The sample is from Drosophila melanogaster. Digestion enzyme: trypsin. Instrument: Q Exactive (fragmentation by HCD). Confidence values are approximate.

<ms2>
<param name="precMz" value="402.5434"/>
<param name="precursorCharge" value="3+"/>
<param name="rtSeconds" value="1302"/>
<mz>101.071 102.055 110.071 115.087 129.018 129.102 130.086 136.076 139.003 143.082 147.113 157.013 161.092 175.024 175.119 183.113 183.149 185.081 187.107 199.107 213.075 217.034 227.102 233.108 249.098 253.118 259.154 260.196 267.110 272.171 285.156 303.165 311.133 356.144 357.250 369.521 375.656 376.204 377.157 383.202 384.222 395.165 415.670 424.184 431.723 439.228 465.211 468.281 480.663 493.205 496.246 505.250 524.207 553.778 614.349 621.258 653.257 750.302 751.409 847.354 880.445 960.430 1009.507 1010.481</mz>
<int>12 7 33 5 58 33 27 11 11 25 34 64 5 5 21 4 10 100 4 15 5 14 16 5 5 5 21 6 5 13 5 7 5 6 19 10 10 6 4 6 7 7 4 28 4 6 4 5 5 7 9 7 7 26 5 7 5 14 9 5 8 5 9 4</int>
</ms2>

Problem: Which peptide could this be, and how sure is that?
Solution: VPEEHQEPIK [very high]

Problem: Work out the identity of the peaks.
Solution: immonium Q (101.071); immonium E (102.055); immonium H (110.071); y1-H2O (129.102); y1-NH3 (130.086); y1 (147.113); y2 (260.196); int PEE (356.144); y3 (357.250); y9+++ (369.521); y6++ (376.204); int EHQ-H2O (377.157); int EHQ (395.165); y7-H2O++ (431.723); y4-H2O (468.281); int PEEH (493.205); y8-H2O++ (496.246); y8++ (505.250); int EEHQ (524.207); y9++ (553.778); y5 (614.349); int PEEHQ (621.258); int PEEHQE (750.302); y6 (751.409); y7 (880.445)